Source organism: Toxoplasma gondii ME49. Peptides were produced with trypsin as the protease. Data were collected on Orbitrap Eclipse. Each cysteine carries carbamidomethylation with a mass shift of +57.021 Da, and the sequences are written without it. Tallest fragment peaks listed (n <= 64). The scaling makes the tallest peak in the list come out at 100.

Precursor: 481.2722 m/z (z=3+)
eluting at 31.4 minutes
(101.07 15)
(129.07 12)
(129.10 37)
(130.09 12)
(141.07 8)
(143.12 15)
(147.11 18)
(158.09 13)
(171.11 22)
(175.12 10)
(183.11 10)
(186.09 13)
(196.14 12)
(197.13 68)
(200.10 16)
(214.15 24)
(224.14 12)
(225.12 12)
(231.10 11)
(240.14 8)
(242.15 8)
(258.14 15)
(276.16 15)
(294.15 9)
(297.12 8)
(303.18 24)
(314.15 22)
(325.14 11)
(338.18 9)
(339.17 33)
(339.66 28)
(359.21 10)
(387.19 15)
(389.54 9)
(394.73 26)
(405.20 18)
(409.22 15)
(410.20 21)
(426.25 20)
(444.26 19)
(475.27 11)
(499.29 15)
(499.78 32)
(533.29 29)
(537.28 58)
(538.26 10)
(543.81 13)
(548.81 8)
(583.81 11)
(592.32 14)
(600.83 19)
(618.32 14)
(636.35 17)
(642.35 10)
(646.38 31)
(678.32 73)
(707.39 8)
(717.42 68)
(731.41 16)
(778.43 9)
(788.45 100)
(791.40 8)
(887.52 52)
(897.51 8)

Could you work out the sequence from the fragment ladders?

The neutral mass is 1440.795 Da for the 3+ precursor at m/z 481.2722.

Starting from water plus a proton (19.018), the y series reads from the C-terminus:
y1 147.11: +128.09 = K
y2 276.16: +129.05 = E
y3 405.20: +129.04 = E
y4 533.29: +128.09 = K
y5 646.38: +113.09 = L/I
y6 717.42: +71.04 = A
y7 788.45: +71.03 = A
y8 887.52: +99.07 = V
From the final y ion to the whole peptide (MH+): 554.28 = a gap (residues unknown)

Partial sequence: [554.28]VAALKEEK. L stands for leucine or isoleucine, which have the same mass.

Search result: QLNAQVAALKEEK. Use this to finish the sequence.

QLNAQ accounts for the 554.28 gap (calc. 554.281).
Calculated mass 1440.794 Da; observed 1440.795 Da.

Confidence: 99%
Peaks accounted for: y7 at 788.45; y6 at 717.42; b5-18 at 537.28; y8 at 887.52; y1-18 at 129.10; b3-17 at 339.17; y9-17^2 at 499.78; y5 at 646.38; y4 at 533.29; y7^2 at 394.73; a2 at 214.15; internal-VA at 171.11; internal-NAQ at 314.15; b4-17 at 410.20; y8^2 at 444.26; y11^2 at 600.83; y1 at 147.11; y3 at 405.20; b6-18 at 636.35; internal-AQ at 200.10; y2 at 276.16; y3-18 at 387.19; y9-18^2 at 499.29; a1 at 101.07; y2-18 at 258.14; b4-18 at 409.22; internal-VA-28 at 143.12; y11-17^2 at 592.32; internal-NA at 186.09; internal-NA-28 at 158.09; y10^2 at 543.81; y1-17 at 130.09; b2-17 at 225.12; b2-18 at 224.14; p-18^3 at 475.27; y6^2 at 359.21; b5-17 at 538.26; b3-18 at 338.18; b2 at 242.15; b7-18 at 707.39